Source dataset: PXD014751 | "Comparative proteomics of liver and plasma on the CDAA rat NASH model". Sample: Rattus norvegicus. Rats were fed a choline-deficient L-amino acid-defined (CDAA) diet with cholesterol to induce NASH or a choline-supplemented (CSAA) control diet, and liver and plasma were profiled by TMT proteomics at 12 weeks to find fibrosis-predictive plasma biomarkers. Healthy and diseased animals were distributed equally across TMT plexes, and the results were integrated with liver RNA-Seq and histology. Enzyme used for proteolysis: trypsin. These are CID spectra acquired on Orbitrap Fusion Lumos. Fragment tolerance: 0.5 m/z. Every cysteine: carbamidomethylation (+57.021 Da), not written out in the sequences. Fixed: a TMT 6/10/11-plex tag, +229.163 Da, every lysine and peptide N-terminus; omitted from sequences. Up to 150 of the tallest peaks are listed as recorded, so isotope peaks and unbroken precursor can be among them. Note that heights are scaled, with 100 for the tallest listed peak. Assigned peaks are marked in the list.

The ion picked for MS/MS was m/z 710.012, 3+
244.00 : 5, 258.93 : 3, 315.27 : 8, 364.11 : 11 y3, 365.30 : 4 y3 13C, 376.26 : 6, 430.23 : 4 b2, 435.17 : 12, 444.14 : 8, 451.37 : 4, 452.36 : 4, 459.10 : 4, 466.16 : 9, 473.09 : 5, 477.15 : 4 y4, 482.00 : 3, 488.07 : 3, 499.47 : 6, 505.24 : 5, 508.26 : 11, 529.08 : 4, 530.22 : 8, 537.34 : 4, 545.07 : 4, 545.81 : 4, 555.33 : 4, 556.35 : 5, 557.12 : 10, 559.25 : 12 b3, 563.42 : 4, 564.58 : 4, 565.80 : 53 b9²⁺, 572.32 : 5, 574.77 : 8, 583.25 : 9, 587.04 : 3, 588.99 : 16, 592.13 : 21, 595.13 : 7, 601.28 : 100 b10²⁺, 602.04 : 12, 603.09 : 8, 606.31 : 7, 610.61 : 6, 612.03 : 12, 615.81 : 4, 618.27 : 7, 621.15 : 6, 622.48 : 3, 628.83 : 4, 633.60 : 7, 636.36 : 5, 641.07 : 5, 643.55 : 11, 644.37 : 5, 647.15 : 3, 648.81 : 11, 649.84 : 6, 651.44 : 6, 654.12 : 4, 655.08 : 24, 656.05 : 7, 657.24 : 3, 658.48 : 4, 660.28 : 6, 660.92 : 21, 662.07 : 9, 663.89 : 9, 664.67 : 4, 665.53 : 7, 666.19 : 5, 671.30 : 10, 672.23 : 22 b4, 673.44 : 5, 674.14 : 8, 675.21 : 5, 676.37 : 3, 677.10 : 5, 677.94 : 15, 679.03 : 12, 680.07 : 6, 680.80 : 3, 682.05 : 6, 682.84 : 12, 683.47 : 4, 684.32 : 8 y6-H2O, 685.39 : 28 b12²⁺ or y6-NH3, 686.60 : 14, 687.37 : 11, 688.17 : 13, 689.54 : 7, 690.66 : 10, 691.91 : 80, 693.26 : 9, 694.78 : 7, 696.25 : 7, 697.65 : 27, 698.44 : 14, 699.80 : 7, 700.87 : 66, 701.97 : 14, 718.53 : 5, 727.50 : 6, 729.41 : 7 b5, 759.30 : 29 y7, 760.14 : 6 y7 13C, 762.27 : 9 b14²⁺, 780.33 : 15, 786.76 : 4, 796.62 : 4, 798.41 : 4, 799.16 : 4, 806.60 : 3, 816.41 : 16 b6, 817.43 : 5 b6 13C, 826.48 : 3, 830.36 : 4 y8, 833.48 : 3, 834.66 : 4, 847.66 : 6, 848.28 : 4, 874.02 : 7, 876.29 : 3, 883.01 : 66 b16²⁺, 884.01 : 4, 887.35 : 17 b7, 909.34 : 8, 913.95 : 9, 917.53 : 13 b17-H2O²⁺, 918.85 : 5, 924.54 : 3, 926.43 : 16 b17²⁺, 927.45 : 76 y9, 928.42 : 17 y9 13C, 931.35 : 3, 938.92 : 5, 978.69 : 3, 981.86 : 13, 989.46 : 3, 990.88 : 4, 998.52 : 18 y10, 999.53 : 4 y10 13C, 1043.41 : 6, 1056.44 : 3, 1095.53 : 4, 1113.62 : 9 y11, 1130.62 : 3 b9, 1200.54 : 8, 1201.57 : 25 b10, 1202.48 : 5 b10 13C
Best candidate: EAELGSAQDAPAGPQLSEE
Estimated confidence: near certain
Mods: only the fixed ones
Chemical formula: C86[13C]4H143N22[15N]O36
Theoretical neutral mass: 2127.0171 Da
Intensity explained: 38%
From protein: Ankyrin repeat and MYND domain containing 2 (Ankmy2, A0ABK0LW01)
Residues: 482-500
Measured neutral mass: 2127.014 Da
Order not fixed by the main ion series: E1-A2, G13-P14